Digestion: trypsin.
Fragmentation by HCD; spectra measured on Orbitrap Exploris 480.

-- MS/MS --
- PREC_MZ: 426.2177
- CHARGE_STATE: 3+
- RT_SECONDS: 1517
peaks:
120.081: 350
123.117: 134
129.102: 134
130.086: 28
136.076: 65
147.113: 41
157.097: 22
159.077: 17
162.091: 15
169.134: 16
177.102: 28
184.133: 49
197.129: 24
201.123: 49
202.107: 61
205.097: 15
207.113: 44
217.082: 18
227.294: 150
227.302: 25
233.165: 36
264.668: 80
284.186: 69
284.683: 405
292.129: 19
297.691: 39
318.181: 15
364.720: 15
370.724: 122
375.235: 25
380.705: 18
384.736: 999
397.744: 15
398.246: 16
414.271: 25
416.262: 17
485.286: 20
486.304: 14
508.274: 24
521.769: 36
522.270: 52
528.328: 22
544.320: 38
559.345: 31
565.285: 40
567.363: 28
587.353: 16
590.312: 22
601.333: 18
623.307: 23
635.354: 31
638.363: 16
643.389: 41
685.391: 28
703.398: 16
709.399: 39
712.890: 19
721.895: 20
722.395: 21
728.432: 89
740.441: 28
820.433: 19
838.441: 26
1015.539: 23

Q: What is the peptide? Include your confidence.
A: FSGFEASHGPIK
P(correct): 99%
Other possibilities: none

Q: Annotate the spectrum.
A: 120.081 = F immonium, 129.102 = y1-H2O, 207.113 = a2, 147.113 = y1, 565.285 = y11++, 709.399 = y7, 521.769 = y10++, 130.086 = y1-NH3, 838.441 = y8, 414.271 = y4, 292.129 = b3, 820.433 = y8-H2O, 638.363 = y6

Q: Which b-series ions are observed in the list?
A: b3.

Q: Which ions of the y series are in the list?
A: y1, y4, y6, y7, y8, y10 and y11.

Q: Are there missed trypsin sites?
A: Missed sites: 0.

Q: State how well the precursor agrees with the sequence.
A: By calculation the m/z is 426.2155, which means an error of +5.1 ppm.